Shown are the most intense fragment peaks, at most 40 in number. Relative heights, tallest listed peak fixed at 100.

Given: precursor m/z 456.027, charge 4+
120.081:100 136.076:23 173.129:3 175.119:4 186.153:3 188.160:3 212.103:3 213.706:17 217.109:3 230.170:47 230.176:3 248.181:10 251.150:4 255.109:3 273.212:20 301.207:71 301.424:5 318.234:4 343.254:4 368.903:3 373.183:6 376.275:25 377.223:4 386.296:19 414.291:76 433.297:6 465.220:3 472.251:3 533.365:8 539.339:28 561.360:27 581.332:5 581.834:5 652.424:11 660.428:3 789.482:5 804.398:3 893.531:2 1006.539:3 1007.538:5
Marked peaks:
376.275: y1
539.339: y2
652.424: y3
789.482: y4
581.332: y7 2+
301.207: b1
414.291: b2
561.360: b3
660.428: b4
273.212: a1
386.296: a2
533.365: a3
251.150: internal HL
373.183: internal TDR
472.251: internal VTDR
120.081: imm(F)
136.076: imm(Y)
230.170: intact tag
581.834: y7 2+ 13C
Ranking: {"[TMT6plex]-AIFVTDRHLYK[TMT6plex]": "99%"}
Formula: C80[13C]8H139N19[15N]2O20
Theoretical neutral mass: 1820.0714 Da
Intensity explained: 83%
Bonds covered: 8 of 10

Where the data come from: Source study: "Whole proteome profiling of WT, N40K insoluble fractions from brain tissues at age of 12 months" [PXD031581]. The sample material stems from Mus musculus. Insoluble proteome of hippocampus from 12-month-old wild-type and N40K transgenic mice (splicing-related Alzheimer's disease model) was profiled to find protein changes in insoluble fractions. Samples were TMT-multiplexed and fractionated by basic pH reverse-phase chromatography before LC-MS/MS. The sample: run type: fraction series; material: hippocampus; time: 12 months of age; extract: RIPA-insoluble fraction (8 M urea, 2% SDS); tmt mix: wild type and N40K transgenic; fraction: 33. Proteins were subjected to digestion with trypsin. Acquisition: HCD on Q Exactive HF.